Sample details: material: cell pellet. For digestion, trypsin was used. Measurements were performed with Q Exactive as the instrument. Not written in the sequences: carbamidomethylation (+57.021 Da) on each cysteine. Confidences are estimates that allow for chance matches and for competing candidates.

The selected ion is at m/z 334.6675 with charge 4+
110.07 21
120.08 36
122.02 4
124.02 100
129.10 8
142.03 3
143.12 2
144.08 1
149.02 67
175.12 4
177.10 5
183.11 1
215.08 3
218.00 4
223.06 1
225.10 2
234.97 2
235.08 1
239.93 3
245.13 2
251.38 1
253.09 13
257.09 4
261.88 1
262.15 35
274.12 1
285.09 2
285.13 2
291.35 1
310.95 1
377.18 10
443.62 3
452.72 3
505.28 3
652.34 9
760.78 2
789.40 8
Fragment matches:
- immonium H, 110.07
- immonium F, 120.08
- y1, 175.12
- y2-NH3, 245.13
- y2, 262.15
- y3, 377.18
- y7 2+, 452.72
- y4, 505.28
- y5, 652.34
- y6, 789.40
Suggested sequence: LNGFDHFKDSR
Confidence: 0.99
Modifications: none
Formula: C59H86N18O18
Theoretical neutral mass: 1334.6367 Da
Precursor mass error: +3.1 ppm
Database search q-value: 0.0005
Measured neutral mass: 1334.641 Da
Order not shown by the fragments: L1-F4